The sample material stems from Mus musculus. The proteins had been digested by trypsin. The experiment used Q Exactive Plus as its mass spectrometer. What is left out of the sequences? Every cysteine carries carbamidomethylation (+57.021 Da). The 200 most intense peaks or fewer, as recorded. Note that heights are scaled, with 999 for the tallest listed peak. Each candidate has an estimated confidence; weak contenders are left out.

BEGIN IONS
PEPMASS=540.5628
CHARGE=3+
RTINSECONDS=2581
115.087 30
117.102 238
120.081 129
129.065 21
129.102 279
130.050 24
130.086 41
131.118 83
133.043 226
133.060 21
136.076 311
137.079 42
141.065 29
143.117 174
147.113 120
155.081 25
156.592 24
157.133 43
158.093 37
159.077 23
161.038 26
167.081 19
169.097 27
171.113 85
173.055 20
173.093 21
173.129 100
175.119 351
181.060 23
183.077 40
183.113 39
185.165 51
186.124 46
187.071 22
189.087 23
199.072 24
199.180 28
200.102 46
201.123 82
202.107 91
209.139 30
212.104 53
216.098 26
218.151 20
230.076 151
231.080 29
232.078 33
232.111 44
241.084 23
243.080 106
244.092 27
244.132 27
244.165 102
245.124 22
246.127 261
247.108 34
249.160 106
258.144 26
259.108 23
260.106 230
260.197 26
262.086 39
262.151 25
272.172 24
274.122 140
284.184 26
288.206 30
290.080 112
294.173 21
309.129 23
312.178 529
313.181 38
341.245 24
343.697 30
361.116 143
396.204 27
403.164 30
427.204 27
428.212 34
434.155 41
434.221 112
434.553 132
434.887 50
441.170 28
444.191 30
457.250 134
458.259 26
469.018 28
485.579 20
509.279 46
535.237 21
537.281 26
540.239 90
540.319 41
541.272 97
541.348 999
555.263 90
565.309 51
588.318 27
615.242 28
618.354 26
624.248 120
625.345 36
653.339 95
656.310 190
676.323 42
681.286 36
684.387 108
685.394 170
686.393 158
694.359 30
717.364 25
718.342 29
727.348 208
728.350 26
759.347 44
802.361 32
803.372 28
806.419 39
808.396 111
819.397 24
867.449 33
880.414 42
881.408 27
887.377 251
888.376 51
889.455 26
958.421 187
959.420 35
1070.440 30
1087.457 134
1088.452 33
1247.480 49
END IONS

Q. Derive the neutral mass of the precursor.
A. 1618.667 Da. Working: subtract the proton mass 1.00728 from the m/z, then multiply by 3.

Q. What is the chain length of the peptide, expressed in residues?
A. It contains 13 residues.

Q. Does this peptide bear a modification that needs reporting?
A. No reportable modification.

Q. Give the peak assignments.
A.
175.119,y1
312.178,y2
156.592,y2²⁺
427.204,y3
555.263,y4
656.310,y5
727.348,y6
887.377,y7
444.191,y7²⁺
958.421,y8
1087.457,y9
1247.480,y10
624.248,y10²⁺
260.106,b2
158.093,y1-NH3
1070.440,y9-NH3
615.242,y10-H2O²⁺
232.111,a2
361.116,int. CEA
403.164,int. LCE
434.155,int. CLC
133.043,immonium C(cam)
313.181,y2+i
728.350,y6+i
888.376,y7+i
959.420,y8+i
1088.452,y9+i

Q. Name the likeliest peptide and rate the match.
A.
  VCLCEACATQDHR	99%

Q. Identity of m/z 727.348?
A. The peak at m/z 727.348 is the ion y6, which here means the last 6 residues (ATQDHR), charge 1+.

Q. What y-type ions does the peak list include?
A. y1, y2, y3, y4, y5, y6, y7, y8, y9 and y10.

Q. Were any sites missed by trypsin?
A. Zero missed sites.